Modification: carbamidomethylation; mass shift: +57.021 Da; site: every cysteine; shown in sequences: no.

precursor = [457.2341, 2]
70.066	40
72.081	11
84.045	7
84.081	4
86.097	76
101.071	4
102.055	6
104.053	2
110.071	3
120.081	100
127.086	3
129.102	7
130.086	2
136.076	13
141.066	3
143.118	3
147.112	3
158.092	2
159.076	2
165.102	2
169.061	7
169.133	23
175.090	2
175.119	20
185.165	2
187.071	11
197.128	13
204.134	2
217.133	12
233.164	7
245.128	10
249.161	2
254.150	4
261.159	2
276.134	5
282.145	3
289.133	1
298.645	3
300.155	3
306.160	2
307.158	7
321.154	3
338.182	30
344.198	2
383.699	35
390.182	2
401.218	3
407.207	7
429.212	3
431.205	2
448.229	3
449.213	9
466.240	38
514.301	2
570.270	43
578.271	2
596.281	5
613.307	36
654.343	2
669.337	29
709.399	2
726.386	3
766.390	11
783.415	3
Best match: FPVYTMR (98%)
Elemental formula: C43H64N10O10S
Precursor mass error: +1.0 ppm
Explained intensity: 54%
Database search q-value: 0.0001
From protein: Myosin heavy chain (NEZAVI_LOCUS9245, A0A9P0HDG2)
Peak annotations: [(70.066, "immonium P"), (72.081, "immonium V"), (104.053, "immonium M"), (120.081, "immonium F"), (136.076, "immonium Y"), (158.092, "y1-NH3"), (169.133, "int. PV-CO"), (175.119, "y1"), (197.128, "int. PV"), (217.133, "a2"), (245.128, "b2"), (289.133, "y2-NH3"), (306.160, "y2"), (344.198, "b3"), (383.699, "y6(2+)"), (390.182, "y3-NH3"), (407.207, "y3"), (448.229, "parent-H2O(2+)"), (570.270, "y4"), (669.337, "y5"), (766.390, "y6")]
Another precursor seems to contribute: EGLFQYR/2 at m/z 456.73, with b2 187.071, b3 300.155, y2 338.182, y3 466.240, y4 613.307, y6 783.415

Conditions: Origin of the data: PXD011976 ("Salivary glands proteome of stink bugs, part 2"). Derived from Nezara viridula. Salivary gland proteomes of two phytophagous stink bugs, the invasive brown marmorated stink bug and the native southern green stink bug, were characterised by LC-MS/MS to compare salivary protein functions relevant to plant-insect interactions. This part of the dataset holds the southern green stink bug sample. Recorded for this sample: material: salivary glands; sex and stage: mature female; extract: soluble protein extract, trypsin digest. Proteolysis: trypsin. Spectrometer: Q Exactive Plus.